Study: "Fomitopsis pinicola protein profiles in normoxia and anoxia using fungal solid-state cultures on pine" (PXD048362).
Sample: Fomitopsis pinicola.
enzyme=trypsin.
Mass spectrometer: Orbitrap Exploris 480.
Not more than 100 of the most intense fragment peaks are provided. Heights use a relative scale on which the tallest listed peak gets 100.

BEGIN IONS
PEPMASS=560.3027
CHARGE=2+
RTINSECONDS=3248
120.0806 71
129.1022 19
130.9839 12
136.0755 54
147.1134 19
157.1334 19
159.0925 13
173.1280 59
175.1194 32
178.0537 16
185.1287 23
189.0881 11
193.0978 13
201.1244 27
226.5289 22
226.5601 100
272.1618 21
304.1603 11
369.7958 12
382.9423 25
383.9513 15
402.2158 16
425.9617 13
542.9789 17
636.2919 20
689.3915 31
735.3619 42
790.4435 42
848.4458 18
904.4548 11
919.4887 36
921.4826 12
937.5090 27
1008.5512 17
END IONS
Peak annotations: imm. F = 120.0806, a(2) = 173.1280, y(1) = 175.1194, b(2) = 201.1244, b(3) = 272.1618, y(3)-NH3 = 402.2158, y(5) = 636.2919, y(6) = 735.3619, y(7) = 848.4458, y(8) = 919.4887
Putative peptide: TVAIVGC(+57.02)PFR
How sure: secure
Modifications: carbamidomethylation on C7
Molecular formula: C50H82N14O13S
Theoretical neutral mass: 1118.5907 Da
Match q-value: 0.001
Observed mass: 1118.591 Da
Order not shown by the fragments: T1-V2, G6-F9